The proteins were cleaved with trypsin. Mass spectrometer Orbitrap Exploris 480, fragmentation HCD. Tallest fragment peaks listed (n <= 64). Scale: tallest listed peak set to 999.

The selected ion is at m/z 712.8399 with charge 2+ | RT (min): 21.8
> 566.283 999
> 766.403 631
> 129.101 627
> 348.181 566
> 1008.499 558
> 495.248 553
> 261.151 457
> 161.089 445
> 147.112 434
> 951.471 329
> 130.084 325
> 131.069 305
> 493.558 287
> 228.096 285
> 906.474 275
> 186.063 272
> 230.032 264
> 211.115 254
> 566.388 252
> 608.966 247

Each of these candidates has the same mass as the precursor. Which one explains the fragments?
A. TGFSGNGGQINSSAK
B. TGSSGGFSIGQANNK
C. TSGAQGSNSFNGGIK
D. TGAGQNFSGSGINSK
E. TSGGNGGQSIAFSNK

The answer is E, TSGGNGGQSIAFSNK. Count the b and y ions that match: 1 for A, 2 for B, 1 for C, 2 for D and 8 for E.

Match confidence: confident
Fragment assignments: 129.101 -> y1-H2O; 130.084 -> y1-NH3; 147.112 -> y1; 161.089 -> a2; 228.096 -> b3-H2O; 261.151 -> y2; 348.181 -> y3; 495.248 -> y4; 566.283 -> y5; 766.403 -> y7; 951.471 -> y9; 1008.499 -> y10